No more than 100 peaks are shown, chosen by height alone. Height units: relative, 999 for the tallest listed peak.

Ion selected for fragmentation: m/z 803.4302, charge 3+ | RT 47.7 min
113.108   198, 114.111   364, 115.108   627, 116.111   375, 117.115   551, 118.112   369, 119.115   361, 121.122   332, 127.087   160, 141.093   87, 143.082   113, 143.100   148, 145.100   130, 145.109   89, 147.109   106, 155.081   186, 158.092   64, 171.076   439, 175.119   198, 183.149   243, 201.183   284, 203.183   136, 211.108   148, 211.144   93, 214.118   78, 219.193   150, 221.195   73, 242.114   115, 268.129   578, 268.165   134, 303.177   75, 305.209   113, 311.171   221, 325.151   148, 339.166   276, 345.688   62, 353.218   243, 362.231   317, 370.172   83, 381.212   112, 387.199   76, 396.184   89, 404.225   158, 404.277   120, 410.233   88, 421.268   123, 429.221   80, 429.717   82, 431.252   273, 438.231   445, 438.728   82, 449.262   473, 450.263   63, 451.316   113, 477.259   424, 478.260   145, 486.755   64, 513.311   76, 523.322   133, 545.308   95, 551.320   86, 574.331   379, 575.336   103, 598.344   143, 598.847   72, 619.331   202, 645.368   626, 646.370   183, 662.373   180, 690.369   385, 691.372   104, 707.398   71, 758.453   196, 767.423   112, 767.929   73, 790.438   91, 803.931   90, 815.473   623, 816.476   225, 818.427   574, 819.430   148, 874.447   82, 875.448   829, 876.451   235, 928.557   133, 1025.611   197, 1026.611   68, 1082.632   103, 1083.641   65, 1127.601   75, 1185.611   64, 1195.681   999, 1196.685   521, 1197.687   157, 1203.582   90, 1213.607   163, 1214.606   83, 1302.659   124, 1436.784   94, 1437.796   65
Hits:
#1 [+304.2054]-GSP[+15.9949]GAQGPP[+15.9949]GAP[+15.9949]GPLGIAGITGAR, 75%
#2 something else, 25%
Precursor neutral mass: 2407.269 Da
Matched peaks: 113.108 (tag reporter), 114.111 (tag reporter), 115.108 (tag reporter), 116.111 (tag reporter), 117.115 (tag reporter), 118.112 (tag reporter), 119.115 (tag reporter), 121.122 (tag reporter), 127.087 (internal-GP-CO), 143.082 (internal-P[+15.9949]G-CO), 155.081 (internal-GP), 158.092 (y1-NH3), 171.076 (internal-P[+15.9949]G), 175.119 (y1), 183.149 (internal-PL-CO), 211.108 (internal-PP[+15.9949]), 211.144 (internal-PL), 242.114 (internal-P[+15.9949]GA), 268.129 (internal-GPP[+15.9949]), 268.165 (internal-GPL), 303.177 (y3), 325.151 (internal-GPP[+15.9949]G), 339.166 (internal-PP[+15.9949]GA), 362.231 (b1), 370.172 (internal-P[+15.9949]GAQ), 381.212 (internal-P[+15.9949]GPL), 387.199 (y4-NH3), 396.184 (internal-QGPP[+15.9949]), 404.225 (y4), 421.268 (a2), 431.252 (b2-H2O), 449.262 (b2), 450.263 (b2 isotope), 513.311 (y11++), 551.320 (internal-P[+15.9949]GPLGI), 574.331 (y6), 575.336 (y6 isotope), 598.344 (y13++), 598.847 (y13++ isotope), 619.331 (b4), 645.368 (y7), 646.370 (y7 isotope), 662.373 (y15++), 690.369 (b5), 691.372 (b5 isotope), 758.453 (y8), 767.423 (y17++), 767.929 (y17++ isotope), 790.438 (a6), 815.473 (y9), 816.476 (y9 isotope), 818.427 (b6), 819.430 (b6 isotope), 875.448 (b7), 876.451 (b7 isotope), 928.557 (y10), 1025.611 (y11), 1026.611 (y11 isotope), 1082.632 (y12), 1083.641 (y12 isotope), 1185.611 (a11), 1195.681 (y13), 1196.685 (y13 isotope), 1197.687 (y13 2nd isotope), 1213.607 (b11), 1214.606 (b11 isotope), 1436.784 (y16), 1437.796 (y16 isotope)

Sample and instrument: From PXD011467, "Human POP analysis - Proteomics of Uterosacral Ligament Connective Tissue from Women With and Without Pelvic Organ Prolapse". The sample material stems from Homo sapiens. Sample details: material: uterosacral ligament connective tissue. Protease for the digest: trypsin. For these measurements the instrument was Q Exactive.